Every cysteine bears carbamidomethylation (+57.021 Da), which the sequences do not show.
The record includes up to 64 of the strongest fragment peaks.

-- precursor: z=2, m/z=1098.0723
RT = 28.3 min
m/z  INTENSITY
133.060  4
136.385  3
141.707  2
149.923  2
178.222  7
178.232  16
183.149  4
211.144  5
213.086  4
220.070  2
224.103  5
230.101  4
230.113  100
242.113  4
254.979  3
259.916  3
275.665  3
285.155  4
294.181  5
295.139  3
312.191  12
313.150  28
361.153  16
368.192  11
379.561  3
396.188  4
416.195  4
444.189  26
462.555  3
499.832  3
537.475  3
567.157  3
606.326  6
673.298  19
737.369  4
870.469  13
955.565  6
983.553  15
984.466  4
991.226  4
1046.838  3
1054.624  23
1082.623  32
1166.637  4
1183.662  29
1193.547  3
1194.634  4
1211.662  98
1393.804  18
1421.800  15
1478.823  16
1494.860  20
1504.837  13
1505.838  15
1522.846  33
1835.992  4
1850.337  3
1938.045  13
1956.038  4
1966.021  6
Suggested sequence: RLLQETELVEPLTPSGAMPN
Probability correct: 90%
Modifications: none
Calculated monoisotopic mass: 2194.1304 Da
Mass error: -0.1 ppm
Matched intensity: 80%
Bond coverage: 9 of 19
Protein: Receptor tyrosine-protein kinase erbB-2 (ERBB2, P04626)
Organism: Homo sapiens
Specificity: one end was not made by the enzyme
Order not fixed by the main ion series: R1-E7, P11-L12, P14-A17
Assignments: y1 = 133.060 | PL-CO internal = 183.149 | PL internal = 211.144 | y2-NH3 = 213.086 | PSG-H2O internal = 224.103 | y2 = 230.113 | PSG internal = 242.113 | PLT-H2O internal = 294.181 | PLT internal = 312.191 | PSGA internal = 313.150 | y3 = 361.153 | PSGAM internal = 444.189 | b10++ = 606.326 | y7 = 673.298 | b7 = 870.469 | b8 = 983.553 | a9 = 1054.624 | b9 = 1082.623 | a10 = 1183.662 | b10-NH3 = 1194.634 | b10 = 1211.662 | a12 = 1393.804 | b12 = 1421.800 | a13 = 1494.860 | b13-H2O = 1504.837 | b13-NH3 = 1505.838 | b13 = 1522.846 | a18 = 1938.045 | b18 = 1966.021

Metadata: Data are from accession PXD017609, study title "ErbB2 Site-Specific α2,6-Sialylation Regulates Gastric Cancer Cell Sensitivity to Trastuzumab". Taxonomy: Homo sapiens. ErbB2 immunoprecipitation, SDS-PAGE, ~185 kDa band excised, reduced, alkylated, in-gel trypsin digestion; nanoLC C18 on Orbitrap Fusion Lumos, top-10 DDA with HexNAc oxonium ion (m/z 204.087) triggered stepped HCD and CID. Recorded for this sample: material: ErbB2 immunoprecipitate, gel band. The enzyme used for digestion was trypsin. Fragmentation method: HCD.